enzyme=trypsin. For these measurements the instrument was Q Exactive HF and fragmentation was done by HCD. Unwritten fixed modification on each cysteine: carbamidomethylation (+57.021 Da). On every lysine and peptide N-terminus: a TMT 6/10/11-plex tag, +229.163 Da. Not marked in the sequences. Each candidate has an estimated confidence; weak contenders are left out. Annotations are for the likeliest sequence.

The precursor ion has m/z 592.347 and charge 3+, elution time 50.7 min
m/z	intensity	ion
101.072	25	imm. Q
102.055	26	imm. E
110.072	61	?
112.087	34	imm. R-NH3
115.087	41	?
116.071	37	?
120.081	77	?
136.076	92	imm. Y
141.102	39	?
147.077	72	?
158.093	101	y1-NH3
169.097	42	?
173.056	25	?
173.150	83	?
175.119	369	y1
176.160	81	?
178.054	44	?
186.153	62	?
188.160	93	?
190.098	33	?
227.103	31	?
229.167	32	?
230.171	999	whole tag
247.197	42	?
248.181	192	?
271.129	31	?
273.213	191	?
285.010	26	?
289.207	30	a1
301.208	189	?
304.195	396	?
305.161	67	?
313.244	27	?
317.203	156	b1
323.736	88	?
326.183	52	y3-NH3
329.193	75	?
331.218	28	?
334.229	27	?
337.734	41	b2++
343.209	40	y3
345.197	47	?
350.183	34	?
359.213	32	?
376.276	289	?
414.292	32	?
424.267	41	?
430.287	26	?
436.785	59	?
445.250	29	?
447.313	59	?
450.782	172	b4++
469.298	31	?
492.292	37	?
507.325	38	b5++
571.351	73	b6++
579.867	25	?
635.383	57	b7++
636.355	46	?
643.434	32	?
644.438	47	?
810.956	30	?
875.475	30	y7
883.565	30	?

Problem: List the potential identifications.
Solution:
1) SKPEIQQYPAR (0.99)

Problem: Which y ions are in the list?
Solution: y1, y3 and y7.